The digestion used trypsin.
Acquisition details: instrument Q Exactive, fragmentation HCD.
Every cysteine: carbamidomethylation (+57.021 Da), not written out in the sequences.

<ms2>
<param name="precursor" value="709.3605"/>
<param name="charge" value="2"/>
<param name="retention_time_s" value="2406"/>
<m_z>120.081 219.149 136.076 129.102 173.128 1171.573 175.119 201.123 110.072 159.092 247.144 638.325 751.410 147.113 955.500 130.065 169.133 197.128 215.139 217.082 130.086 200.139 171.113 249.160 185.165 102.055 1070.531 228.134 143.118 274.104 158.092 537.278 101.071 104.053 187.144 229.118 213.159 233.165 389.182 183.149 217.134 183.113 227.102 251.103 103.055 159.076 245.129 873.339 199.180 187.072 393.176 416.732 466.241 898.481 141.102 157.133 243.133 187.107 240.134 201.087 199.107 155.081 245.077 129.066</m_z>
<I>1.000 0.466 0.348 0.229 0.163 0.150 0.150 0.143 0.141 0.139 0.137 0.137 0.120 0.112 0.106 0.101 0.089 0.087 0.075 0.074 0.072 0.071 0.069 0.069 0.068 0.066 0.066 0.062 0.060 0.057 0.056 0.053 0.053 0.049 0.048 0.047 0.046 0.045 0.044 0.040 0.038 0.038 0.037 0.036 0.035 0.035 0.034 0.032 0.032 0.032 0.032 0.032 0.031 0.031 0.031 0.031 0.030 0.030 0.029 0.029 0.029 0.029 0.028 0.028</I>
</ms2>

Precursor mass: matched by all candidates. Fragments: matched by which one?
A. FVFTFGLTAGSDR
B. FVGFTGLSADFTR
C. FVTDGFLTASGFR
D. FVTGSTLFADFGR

C: FVTDGFLTASGFR.

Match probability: 99%
Matched peaks: imm F (120.081), y1-NH3 (158.092), AS internal (159.076), VT-CO internal (173.128), y1 (175.119), VT-H2O internal (183.113), LT-CO internal (187.144), LT-H2O internal (197.128), VT internal (201.123), LT internal (215.139), TD internal (217.082), a2 (219.149), b2 (247.144), TDG internal (274.104), y4 (466.241), y5 (537.278), y6 (638.325), y7 (751.410), y8 (898.481), y9 (955.500), y10 (1070.531), y11 (1171.573)